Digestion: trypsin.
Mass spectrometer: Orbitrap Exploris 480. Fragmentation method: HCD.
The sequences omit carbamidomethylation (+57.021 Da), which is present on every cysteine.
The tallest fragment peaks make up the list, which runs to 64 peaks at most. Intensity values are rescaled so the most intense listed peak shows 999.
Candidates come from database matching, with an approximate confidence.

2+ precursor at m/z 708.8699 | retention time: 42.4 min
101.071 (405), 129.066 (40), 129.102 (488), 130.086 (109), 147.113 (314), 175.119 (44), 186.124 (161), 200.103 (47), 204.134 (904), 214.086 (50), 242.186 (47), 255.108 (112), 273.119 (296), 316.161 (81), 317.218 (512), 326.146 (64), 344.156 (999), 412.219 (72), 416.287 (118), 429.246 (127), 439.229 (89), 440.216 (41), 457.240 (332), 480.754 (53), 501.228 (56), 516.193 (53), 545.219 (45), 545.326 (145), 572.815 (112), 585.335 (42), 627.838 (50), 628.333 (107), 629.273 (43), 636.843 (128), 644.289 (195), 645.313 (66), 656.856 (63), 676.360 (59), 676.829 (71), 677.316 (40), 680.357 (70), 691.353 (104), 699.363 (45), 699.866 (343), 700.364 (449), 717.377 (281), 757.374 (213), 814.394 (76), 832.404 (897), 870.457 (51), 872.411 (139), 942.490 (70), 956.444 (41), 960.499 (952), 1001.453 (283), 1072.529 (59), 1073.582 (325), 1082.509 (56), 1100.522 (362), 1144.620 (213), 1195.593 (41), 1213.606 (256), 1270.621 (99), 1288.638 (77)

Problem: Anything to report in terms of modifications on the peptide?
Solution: Yes. Reportable: deamidation on N7.

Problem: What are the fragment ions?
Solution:
mz,ion
101.071,immonium Q
129.102,y1-18
130.086,y1-17
147.113,y1
186.124,y2-18
200.103,internal-QA
204.134,y2
242.186,internal-IK
255.108,b3-18
273.119,b3
316.161,a4
317.218,y3
326.146,b4-18
344.156,b4
416.287,y4
429.246,a5
439.229,b5-18
440.216,b5-17
457.240,b5
480.754,y9(2+)
501.228,b10(2+)
545.326,y5
572.815,y11(2+)
585.335,b6
627.838,y12-18(2+)
628.333,y12-17(2+)
636.843,y12(2+)
680.357,y13(2+)
699.363,y7-18
699.866,precursor-18(2+)
700.364,b7
717.377,y7
814.394,y8-18
832.404,y8
872.411,b9
942.490,y9-18
960.499,y9
1001.453,b10
1072.529,a11
1073.582,y10
1082.509,b11-18
1100.522,b11
1144.620,y11
1195.593,b12-18
1213.606,b12
1270.621,b13

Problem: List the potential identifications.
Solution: GSQAIKN[Deamidated]GDEVLGK 99%

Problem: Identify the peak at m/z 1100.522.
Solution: m/z 1100.522 is labelled b11, which refers to the first 11 residues (GSQAIKNGDEV), charge 1+.

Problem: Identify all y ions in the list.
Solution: y1, y2, y3, y4, y5, y7, y8, y9, y10, y11, y12 and y13.

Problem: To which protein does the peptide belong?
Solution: Protein RecA (recA, A0A139KLR0, Bacteroides intestinalis), residues 241 to 254.